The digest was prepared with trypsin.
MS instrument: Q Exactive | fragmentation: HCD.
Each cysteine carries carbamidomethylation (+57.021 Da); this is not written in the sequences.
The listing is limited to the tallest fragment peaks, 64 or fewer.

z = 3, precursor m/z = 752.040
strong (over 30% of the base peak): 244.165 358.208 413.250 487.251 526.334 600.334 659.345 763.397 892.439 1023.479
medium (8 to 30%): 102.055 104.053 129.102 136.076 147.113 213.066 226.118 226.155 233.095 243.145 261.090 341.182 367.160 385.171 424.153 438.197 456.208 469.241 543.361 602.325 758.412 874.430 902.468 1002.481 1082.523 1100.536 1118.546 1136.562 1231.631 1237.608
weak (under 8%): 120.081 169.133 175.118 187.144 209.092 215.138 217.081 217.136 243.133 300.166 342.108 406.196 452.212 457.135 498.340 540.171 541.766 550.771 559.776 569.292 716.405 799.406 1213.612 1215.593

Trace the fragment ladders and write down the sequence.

Precursor m/z 752.040 at 3+ works out to 2253.098 Da neutral mass.

y series | from C-terminus | start H2O + H+ (19.018):
y1 147.113: +128.095 = K
y2 244.165: +97.052 = P
y3 358.208: +114.043 = N
y4 487.251: +129.043 = E
y5 600.334: +113.083 = L/I
y6 763.397: +163.063 = Y
y7 892.439: +129.042 = E
y8 1023.479: +131.040 = M
y9 1136.562: +113.083 = L/I
y10 1237.608: +101.046 = T
MH+ exceeds the last y ion by 1016.50, corresponding to an unassigned stretch

b ladder (N-terminus first), start = proton (1.007):
b2 243.145: +242.138 = perhaps E + L/I, or K + N (order unknown)
b3 300.166: +57.021 = G
b4 413.250: +113.084 = L/I
b5 526.334: +113.084 = L/I
b6 716.405: +190.071 = W(+3.99)
b(n) 902.468: +186.063 = perhaps W, or A + D, or E + G (order unknown)
b(n) 1118.546: +216.078 = perhaps D + T, or E + S (order unknown)
b(n) 1231.631: +113.085 = L/I

Joining the ladders at b 902.468 and y 1237.608: 115.04 = D

Together the steps give [242.138]GLLW(+3.99)[186.063]DTLMEYLENPK, with each open stretch written as its mass. L is written for L/I.

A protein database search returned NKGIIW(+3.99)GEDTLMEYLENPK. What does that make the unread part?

- NK: calculated 242.138, observed 242.138
- GE: calculated 186.064, observed 186.063
Calculated mass 2253.099 Da; observed 2253.098 Da.

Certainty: highly likely
Peaks accounted for: imm E = 102.055, imm M = 104.053, y1-H2O = 129.102, imm Y = 136.076, y1 = 147.113, internal TL-CO = 187.144, internal TL = 215.138, internal DT = 217.081, b2-NH3 = 226.118, y2-H2O = 226.155, internal ME-CO = 233.095, internal LE = 243.133, b2 = 243.145, y2 = 244.165, internal ME = 261.090, b3 = 300.166, y3-NH3 = 341.182, y3 = 358.208, internal EYL = 406.196, b4 = 413.250, internal MEY = 424.153, y4-H2O = 469.241, y4 = 487.251, a5 = 498.340, b5 = 526.334, b10-H2O++ = 550.771, b10++ = 559.776, y5 = 600.334, b6 = 716.405, y6 = 763.397, y7-H2O = 874.430, y7 = 892.439, b8 = 902.468, y8 = 1023.479, b10-H2O = 1100.536, b10 = 1118.546, y9 = 1136.562, b11-H2O = 1213.612, b11 = 1231.631, y10 = 1237.608